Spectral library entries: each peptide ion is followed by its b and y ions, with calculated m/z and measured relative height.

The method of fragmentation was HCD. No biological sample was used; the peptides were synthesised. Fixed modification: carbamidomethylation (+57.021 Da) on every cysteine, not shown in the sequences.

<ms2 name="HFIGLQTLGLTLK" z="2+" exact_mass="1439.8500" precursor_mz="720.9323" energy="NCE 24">
<mz>147.113 260.197 285.135 361.245 398.219 399.219 455.240 474.329 484.272 531.350 540.814 568.324 591.338 644.434 652.403 696.383 745.482 873.540 910.515 967.536 986.624 1043.646 1080.620 1156.730 1181.668 1294.752 1303.798</mz>
<h>0.100 0.093 1.000 0.065 0.226 0.044 0.063 0.034 0.071 0.100 0.046 0.107 0.041 0.028 0.103 0.038 0.088 0.105 0.033 0.054 0.052 0.510 0.065 0.998 0.060 0.023 0.257</h>
<ann>"y1" "y2" "b2" "y3" "b3" "b7 2+" "b4" "y4" "b9 2+" "y5" "b10 2+" "b5" "b11 2+" "y6" "y12 2+" "b6" "y7" "y8" "b8" "b9" "y9" "y10" "b10" "y11" "b11" "b12" "y12"</ann>
</ms2>

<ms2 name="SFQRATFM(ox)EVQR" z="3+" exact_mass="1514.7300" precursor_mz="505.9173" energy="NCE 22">
<mz>175.119 201.627 235.108 260.137 266.148 295.656 303.178 339.666 346.180 363.166 402.246 413.200 419.714 463.724 493.232 499.242 519.267 531.289 557.753 577.293 590.305 607.287 641.322 671.316 678.324 691.352 714.856 825.392 838.421 926.440 985.456 997.477 1114.499</mz>
<h>0.033 0.008 0.154 0.012 0.005 0.009 0.072 0.093 0.035 0.009 0.096 0.090 0.031 0.014 0.092 0.018 0.018 0.231 0.059 0.128 0.027 0.016 1.000 0.007 0.161 0.098 0.034 0.050 0.079 0.009 0.008 0.003 0.009</h>
<ann>"y1" "y3 2+" "b2" "b4 2+" "y4 2+" "b5 2+" "y2" "y5 2+" "b6 2+" "b3" "y3" "y6 2+" "b7 2+" "y7 2+" "b8 2+" "y8 2+" "b4" "y4" "b9 2+" "y9 2+" "b5" "b10 2+" "y10 2+" "b11 2+" "y5" "b6" "y11 2+" "y6" "b7" "y7" "b8" "y8" "b9"</ann>
</ms2>

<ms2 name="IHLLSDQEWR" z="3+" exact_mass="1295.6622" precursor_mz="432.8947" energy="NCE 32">
<mz>175.119 181.103 251.150 282.679 309.653 340.192 361.198 364.234 477.318 490.241 564.350 592.296 618.299 679.377 733.326 807.436 820.358</mz>
<h>0.445 0.005 0.768 0.019 0.010 0.030 1.000 0.998 0.231 0.542 0.073 0.005 0.156 0.113 0.040 0.025 0.022</h>
<ann>"y1" "y2 2+" "b2" "b5 2+" "y4 2+" "b6 2+" "y2" "b3" "b4" "y3" "b5" "y9 2+" "y4" "b6" "y5" "b7" "y6"</ann>
</ms2>

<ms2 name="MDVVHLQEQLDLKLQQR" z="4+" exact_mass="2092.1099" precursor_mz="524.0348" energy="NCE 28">
<mz>175.119 247.075 272.664 291.639 303.178 336.711 346.143 348.181 393.253 412.210 431.236 450.767 476.731 504.623 507.309 540.761 544.320 550.309 571.338 582.270 583.332 616.355 635.859 654.697 672.415 695.354 699.889 756.431 785.499 823.413 824.960 874.494 900.526 952.456 1013.610 1080.514 1270.711</mz>
<h>0.013 0.127 0.009 0.004 0.017 0.056 0.022 0.003 0.287 0.003 0.061 0.045 0.011 0.008 0.049 0.015 0.197 0.259 0.034 0.017 0.155 0.255 0.055 1.000 0.058 0.011 0.084 0.143 0.033 0.018 0.136 0.027 0.036 0.017 0.012 0.010 0.003</h>
<ann>"y1" "b2" "y4 2+" "b5 2+" "y2" "y5 2+" "b3" "b6 2+" "y6 2+" "b7 2+" "y3" "y7 2+" "b8 2+" "y12 3+" "y8 2+" "b9 2+" "y4" "y13 3+" "y9 2+" "b5" "y14 3+" "y15 3+" "y10 2+" "y16 3+" "y5" "b6" "y11 2+" "y12 2+" "y6" "b7" "y13 2+" "y14 2+" "y7" "b8" "y8" "b9" "y10"</ann>
</ms2>